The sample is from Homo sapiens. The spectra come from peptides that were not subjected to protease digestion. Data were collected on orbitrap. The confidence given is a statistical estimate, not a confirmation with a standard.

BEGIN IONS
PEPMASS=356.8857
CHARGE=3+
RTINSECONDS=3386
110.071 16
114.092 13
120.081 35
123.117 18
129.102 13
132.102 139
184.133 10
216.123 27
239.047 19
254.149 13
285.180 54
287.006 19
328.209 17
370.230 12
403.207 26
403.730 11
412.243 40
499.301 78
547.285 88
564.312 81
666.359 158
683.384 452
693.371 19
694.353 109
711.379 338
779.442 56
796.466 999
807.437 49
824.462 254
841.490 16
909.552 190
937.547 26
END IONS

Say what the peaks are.
110.071 is imm. H | 114.092 is y1-H2O | 120.081 is imm. F | 132.102 is y1 | 254.149 is b4++ | 370.230 is b3 | 403.730 is b7-H2O++ | 547.285 is b5-NH3 | 564.312 is b5 | 683.384 is a6 | 693.371 is b6-H2O | 694.353 is b6-NH3 | 711.379 is b6 | 796.466 is a7 | 807.437 is b7-NH3 | 824.462 is b7 | 909.552 is a8 | 937.547 is b8

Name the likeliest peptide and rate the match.
GRRHGFLIL (near certain)

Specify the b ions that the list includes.
b3, b4, b5, b6, b7 and b8.